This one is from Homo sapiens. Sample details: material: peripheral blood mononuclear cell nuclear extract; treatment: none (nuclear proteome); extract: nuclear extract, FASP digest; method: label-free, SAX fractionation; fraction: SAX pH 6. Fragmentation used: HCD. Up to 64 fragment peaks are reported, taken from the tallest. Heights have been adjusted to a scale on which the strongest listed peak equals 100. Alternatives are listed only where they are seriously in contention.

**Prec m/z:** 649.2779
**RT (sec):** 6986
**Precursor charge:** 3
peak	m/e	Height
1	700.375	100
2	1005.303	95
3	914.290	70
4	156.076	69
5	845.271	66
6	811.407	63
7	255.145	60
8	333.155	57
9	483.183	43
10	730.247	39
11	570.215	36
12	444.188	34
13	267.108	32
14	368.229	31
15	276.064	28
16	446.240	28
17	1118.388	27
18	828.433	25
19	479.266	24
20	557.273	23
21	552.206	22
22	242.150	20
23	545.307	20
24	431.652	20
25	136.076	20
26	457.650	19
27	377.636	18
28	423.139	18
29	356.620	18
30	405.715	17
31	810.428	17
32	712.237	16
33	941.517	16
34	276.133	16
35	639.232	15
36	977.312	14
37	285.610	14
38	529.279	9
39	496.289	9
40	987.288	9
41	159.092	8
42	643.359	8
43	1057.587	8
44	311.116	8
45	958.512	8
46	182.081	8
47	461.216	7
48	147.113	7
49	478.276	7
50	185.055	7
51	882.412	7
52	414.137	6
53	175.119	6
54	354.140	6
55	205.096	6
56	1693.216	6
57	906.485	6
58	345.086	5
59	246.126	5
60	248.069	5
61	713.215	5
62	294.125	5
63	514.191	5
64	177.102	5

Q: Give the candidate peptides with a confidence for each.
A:
#1 HESESC[Carbamidomethyl]DC[Carbamidomethyl]LQGFQIVH | confident

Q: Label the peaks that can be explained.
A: 156.076 y1, 255.145 y2, 368.229 y3, 496.289 y4, 643.359 y5, 700.375 y6, 828.433 y7, 941.517 y8, 267.108 b2, 354.140 b3, 483.183 b4, 570.215 b5, 285.610 b5++, 730.247 b6, 845.271 b7, 423.139 b7++, 1005.303 b8, 1118.388 b9, 478.276 y4-H2O, 811.407 y7-NH3, 552.206 b5-H2O, 712.237 b6-H2O, 356.620 b6-H2O++, 414.137 b7-H2O++, 987.288 b8-H2O, 977.312 a8, 177.102 int GF-CO, 205.096 int GF, 242.150 int LQ, 248.069 int SC[Carbamidomethyl], 276.064 int C[Carbamidomethyl]D, 276.133 int FQ, 333.155 int QGF, 446.240 int LQGF, 461.216 int QGFQ